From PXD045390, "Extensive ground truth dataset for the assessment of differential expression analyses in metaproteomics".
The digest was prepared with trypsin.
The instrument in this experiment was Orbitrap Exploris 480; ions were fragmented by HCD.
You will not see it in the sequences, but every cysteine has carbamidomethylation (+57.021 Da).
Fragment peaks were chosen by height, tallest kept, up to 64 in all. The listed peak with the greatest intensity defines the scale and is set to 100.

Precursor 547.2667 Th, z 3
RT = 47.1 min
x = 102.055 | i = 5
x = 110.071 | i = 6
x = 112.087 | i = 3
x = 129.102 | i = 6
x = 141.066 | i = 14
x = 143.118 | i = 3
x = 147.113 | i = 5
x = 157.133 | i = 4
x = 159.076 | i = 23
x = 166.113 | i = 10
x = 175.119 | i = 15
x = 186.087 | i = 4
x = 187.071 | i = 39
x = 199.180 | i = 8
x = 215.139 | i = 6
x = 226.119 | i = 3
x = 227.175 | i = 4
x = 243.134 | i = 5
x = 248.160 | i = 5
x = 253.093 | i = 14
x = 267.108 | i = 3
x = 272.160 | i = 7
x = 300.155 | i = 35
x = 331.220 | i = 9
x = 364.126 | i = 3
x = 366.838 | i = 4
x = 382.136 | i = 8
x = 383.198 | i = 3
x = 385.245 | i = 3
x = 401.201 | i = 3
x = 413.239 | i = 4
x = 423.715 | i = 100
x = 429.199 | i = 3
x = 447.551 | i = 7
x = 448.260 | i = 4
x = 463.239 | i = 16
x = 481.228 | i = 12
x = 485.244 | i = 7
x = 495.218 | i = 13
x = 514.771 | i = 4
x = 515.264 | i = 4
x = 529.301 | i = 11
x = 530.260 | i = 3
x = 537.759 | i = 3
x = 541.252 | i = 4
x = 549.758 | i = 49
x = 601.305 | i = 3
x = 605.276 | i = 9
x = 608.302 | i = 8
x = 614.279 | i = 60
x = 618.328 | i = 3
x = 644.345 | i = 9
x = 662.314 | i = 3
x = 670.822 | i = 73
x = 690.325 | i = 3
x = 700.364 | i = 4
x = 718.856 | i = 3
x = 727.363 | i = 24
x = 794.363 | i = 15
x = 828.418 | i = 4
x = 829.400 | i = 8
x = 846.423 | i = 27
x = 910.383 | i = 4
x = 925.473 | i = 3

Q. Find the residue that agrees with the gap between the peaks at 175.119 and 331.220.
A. Spacing 156.101 -> arginine (R), residue mass 156.101.

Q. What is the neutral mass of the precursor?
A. Neutral mass: 1638.778 Da; formula: (m/z − 1.00728) × 3.

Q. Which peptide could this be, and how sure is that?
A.
1) GEILEHDPMASERR (99%)

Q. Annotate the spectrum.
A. 175.119 [y(1)]; 331.220 [y(2)]; 166.113 [y(2)^2]; 618.328 [y(5)]; 846.423 [y(7)]; 423.715 [y(7)^2]; 481.228 [y(8)^2]; 549.758 [y(9)^2]; 614.279 [y(10)^2]; 670.822 [y(11)^2]; 447.551 [y(11)^3]; 727.363 [y(12)^2]; 485.244 [y(12)^3]; 187.071 [b(2)]; 300.155 [b(3)]; 413.239 [b(4)]; 794.363 [b(7)]; 601.305 [y(5)-NH3]; 828.418 [y(7)-H2O]; 829.400 [y(7)-NH3]; 605.276 [y(10)-H2O^2]; 662.314 [y(11)-NH3^2]; 718.856 [y(12)-NH3^2]; 159.076 [a(2)]; 272.160 [a(3)]; 385.245 [a(4)]; 199.180 [internal IL-CO]; 215.139 [internal EI-CO]; 227.175 [internal IL]; 243.134 [internal EI]; 253.093 [internal HD]; 267.108 [internal EH]; 364.126 [internal EHD-H2O]; 382.136 [internal EHD]; 495.218 [internal LEHD]; 102.055 [imm. E]; 110.071 [imm. H]; 112.087 [imm. R-NH3]